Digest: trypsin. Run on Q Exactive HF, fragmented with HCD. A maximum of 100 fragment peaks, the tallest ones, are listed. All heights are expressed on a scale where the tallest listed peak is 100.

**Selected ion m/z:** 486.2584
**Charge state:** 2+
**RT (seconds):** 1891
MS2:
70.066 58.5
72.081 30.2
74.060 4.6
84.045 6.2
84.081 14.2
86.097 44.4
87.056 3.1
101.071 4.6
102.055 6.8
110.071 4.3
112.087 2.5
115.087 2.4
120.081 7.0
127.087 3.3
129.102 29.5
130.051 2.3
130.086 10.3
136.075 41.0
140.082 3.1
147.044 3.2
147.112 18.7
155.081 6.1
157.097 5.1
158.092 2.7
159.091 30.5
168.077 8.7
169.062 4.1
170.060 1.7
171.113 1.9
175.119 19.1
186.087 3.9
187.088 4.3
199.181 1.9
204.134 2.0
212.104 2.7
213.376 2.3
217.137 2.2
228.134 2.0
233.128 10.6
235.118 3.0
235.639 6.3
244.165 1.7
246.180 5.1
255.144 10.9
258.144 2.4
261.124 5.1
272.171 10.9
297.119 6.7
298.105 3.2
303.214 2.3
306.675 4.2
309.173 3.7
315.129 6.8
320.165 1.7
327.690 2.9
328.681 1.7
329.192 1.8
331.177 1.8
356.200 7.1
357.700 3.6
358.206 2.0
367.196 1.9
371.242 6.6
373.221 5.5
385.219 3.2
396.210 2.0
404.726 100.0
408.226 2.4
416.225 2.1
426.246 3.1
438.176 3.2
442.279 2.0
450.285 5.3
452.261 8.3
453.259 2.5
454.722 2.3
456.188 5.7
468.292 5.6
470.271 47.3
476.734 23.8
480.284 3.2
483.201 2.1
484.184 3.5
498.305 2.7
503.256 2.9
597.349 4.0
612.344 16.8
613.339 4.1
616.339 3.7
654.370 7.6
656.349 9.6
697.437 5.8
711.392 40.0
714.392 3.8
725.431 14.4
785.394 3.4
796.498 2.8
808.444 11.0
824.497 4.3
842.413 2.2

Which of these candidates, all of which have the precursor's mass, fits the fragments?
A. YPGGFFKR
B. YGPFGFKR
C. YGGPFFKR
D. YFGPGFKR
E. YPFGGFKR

Option A. Matched ions (b and y): 11 for A, 7 for B, 6 for C, 5 for D and 8 for E.

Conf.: confident
Matched peaks: imm. P = 70.066, imm. K-NH3 = 84.081, imm. R-NH3 = 112.087, imm. F = 120.081, imm. Y = 136.075, y1-NH3 = 158.092, y1 = 175.119, int PGG = 212.104, a2 = 233.128, b2 = 261.124, y2 = 303.214, y5++ = 327.690, y6++ = 356.200, y7-NH3++ = 396.210, y7++ = 404.726, y3 = 450.285, y4 = 597.349, y5 = 654.370, y6 = 711.392, y7 = 808.444
Further peaks fit a co-eluting peptide: QGEWPTPR [z=2] - b2 = 186.087, y2 = 272.171, b3 = 315.129, y3 = 373.221, y4 = 470.271, y5 = 656.349, y6 = 785.394, y7 = 842.413